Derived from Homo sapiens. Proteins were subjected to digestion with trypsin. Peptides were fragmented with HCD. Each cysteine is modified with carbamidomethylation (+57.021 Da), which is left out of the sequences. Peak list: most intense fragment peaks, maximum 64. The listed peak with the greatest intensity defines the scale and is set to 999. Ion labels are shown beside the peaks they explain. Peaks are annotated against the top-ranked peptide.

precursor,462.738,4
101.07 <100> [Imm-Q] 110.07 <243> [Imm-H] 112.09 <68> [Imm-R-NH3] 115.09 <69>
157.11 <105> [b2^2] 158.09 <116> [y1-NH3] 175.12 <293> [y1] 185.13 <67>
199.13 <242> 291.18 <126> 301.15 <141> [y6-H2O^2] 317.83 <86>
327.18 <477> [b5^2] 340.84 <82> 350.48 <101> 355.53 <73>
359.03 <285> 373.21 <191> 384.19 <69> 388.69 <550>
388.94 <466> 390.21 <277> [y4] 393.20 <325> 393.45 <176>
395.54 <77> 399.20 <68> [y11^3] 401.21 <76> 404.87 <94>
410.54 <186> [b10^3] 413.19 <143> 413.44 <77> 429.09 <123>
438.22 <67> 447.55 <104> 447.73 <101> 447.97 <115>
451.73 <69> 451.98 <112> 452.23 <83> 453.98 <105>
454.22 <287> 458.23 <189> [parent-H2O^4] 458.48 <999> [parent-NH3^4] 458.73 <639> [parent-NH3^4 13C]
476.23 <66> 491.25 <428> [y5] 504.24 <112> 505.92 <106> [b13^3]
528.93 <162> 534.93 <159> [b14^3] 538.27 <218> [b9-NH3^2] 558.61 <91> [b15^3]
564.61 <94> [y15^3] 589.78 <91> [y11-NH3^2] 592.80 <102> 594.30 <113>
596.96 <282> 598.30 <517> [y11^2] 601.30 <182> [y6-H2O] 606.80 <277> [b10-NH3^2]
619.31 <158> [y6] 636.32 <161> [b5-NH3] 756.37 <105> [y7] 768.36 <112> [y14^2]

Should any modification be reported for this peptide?
No.

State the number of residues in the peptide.
16 residues in total.

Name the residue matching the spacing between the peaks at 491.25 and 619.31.
The peaks are 128.06 apart, matching glutamine (Q) with residue mass 128.06.

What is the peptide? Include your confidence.
RRPQDGPREHQTGSAR (very strong)

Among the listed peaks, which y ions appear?
y1, y4, y5, y6, y7, y11, y14 and y15.

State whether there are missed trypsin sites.
2 missed, following R1 and R8.